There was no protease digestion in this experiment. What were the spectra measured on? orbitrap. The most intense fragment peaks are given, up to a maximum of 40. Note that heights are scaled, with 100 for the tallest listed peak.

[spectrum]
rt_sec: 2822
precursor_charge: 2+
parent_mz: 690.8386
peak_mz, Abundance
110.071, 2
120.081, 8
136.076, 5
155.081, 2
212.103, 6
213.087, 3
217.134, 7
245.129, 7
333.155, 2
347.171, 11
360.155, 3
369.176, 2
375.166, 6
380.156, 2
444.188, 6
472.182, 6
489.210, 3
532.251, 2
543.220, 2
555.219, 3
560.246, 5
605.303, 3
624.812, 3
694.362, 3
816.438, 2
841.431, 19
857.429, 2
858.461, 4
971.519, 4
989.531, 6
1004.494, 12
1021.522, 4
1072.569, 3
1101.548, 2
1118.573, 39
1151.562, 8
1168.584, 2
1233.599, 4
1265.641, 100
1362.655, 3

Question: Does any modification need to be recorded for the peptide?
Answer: No modifications to list.

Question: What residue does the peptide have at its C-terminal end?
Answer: Phenylalanine, symbol F.

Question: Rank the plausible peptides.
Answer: DPFYPRGPREF
Estimated confidence: confident
Alternatives: none found

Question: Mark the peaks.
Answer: 120.08: imm F, 136.08: imm Y, 155.08: int(GP), 213.09: b2, 217.13: int(PF-CO), 245.13: int(PF), 360.16: b3, 605.30: y5, 624.81: y10-NH3^2+, 841.43: y7-NH3, 858.46: y7, 1004.49: y8-NH3, 1021.52: y8, 1151.56: y9-NH3, 1168.58: y9, 1265.64: y10

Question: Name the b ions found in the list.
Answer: b2 and b3.